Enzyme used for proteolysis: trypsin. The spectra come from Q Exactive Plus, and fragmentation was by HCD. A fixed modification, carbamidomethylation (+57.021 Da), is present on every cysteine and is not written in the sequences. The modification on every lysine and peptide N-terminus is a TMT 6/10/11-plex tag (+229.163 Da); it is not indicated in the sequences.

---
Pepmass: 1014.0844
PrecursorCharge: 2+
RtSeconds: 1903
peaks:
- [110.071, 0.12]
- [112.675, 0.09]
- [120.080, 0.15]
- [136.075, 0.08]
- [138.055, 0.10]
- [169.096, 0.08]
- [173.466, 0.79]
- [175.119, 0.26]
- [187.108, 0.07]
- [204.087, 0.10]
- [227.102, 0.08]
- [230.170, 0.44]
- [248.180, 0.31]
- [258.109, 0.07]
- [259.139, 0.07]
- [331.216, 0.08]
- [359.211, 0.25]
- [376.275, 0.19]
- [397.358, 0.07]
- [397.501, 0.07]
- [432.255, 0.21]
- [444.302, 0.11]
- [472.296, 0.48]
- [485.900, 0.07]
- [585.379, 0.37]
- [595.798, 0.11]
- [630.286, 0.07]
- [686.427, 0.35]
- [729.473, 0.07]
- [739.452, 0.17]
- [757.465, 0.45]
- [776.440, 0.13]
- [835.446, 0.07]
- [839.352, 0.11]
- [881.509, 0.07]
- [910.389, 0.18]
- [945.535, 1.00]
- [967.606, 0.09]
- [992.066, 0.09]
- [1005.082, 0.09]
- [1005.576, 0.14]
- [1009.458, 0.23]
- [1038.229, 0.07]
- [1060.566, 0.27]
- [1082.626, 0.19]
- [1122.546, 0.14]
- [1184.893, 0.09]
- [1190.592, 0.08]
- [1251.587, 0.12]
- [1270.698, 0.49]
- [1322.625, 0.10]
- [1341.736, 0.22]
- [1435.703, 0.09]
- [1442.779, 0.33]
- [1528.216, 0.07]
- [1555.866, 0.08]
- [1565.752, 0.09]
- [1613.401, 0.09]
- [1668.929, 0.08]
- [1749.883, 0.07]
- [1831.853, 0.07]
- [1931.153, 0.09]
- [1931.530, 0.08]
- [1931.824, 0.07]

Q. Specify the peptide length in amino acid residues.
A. It contains 17 residues.

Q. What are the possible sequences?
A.
1. ELITAPLDGTILEGVTR [0.99]

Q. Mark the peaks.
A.
mz,ion
175.119,y1
432.255,y4
945.535,y9
1060.566,y10
1270.698,y12
1341.736,y13
1442.779,y14
1555.866,y15
359.211,b1
472.296,b2
585.379,b3
686.427,b4
757.465,b5
967.606,b7
1082.626,b8
259.139,y2-NH3
739.452,b5-H2O
331.216,a1
444.302,a2
729.473,a5
1005.082,precursor-H2O++
1005.576,precursor-NH3++
169.096,AP internal
230.170,cleaved tag

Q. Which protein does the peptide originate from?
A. Branched-chain-amino-acid aminotransferase (CTHT_0042870, G0SAN1, Chaetomium thermophilum), residues 299 to 315.

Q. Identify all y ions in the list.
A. y1, y4, y9, y10, y12, y13, y14 and y15.

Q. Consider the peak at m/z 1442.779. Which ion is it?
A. The identity of the m/z 1442.779 peak is y14: the last 14 residues (TAPLDGTILEGVTR), charge 1+.

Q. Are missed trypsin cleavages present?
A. No site was missed.